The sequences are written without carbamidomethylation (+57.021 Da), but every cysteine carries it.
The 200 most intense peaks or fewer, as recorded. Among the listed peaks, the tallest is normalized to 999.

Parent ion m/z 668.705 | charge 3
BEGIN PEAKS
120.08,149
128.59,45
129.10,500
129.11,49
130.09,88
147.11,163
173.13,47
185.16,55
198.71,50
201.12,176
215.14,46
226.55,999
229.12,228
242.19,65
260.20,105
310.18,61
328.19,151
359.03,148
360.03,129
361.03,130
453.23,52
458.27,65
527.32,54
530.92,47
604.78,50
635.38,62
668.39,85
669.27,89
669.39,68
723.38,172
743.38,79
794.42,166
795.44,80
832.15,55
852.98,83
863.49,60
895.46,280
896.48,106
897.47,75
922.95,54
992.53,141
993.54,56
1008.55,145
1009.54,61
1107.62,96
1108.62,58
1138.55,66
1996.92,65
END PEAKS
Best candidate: ADLKVTQQKEIDDFLIK [0.90]
Elemental formula: C90H150N22O29
Theoretical neutral mass: 2003.0939 Da
Protein: phosphopyruvate hydratase (FOMPIDRAFT_1026101, S8F7G9)
Residues: 80-96
Precursor neutral mass: 2003.093 Da
Peaks accounted for: 120.08 = immonium F, 129.10 = y1-18, 130.09 = y1-17, 147.11 = y1, 242.19 = y2-18, 260.20 = y2, 527.32 = b5, 635.38 = y5, 852.98 = y14(2+), 863.49 = y7, 992.53 = y8, 993.54 = y8 M+1

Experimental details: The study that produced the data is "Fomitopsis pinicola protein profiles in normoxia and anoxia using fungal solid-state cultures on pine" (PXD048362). The biological material was derived from Fomitopsis pinicola. Peptides were produced with trypsin as the protease. Spectra were acquired on Orbitrap Exploris 480.